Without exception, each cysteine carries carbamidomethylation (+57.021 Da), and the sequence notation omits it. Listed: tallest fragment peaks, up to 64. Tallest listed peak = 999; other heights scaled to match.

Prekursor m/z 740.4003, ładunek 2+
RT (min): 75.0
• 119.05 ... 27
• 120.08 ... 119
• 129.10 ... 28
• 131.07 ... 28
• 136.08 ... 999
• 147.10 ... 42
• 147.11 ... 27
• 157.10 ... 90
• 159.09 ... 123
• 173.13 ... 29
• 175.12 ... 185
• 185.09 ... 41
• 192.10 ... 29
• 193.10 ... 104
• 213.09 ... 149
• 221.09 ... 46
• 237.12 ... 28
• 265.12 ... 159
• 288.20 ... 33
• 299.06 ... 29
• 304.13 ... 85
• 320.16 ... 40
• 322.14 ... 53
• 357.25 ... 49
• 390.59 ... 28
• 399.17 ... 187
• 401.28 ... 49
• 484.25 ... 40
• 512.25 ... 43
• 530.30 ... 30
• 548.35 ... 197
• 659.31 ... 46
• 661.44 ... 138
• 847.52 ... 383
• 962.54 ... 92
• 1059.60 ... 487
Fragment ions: imm F (120.08); a2 (129.10); imm Y (136.08); b2 (157.10); imm W (159.09); y1 (175.12); int(PD-CO) (185.09); int(GY-CO) (193.10); int(PD) (213.09); int(GY) (221.09); int(YT-CO) (237.12); int(YT) (265.12); y2 (288.20); int(GYT-H2O) (304.13); b3 (320.16); int(GYT) (322.14); int(PDW) (399.17); y3 (401.28); int(PDWI) (512.25); y8^2 (530.30); y4 (548.35); int(PDWIF) (659.31); y5 (661.44); y6 (847.52); y7 (962.54); y8 (1059.60)
Likeliest peptide: VGYTPDWIFLLR 99%
Mods: none
Elemental formula: C73H106N16O17
Calculated mass: 1478.7922 Da
Precursor error: -4.1 ppm
Share of listed intensity explained: 92%
Cleavages seen: 10 of 11
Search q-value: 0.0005

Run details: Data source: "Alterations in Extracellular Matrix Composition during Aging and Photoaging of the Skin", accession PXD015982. The origin of the sample is Homo sapiens. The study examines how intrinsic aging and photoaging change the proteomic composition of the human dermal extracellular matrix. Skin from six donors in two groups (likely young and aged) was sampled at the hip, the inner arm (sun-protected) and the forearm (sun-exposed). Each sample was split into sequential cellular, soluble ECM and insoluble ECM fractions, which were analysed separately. Sample conditions: material: skin, hip. The proteins were cleaved with trypsin. The experiment used LTQ Orbitrap Velos as its mass spectrometer.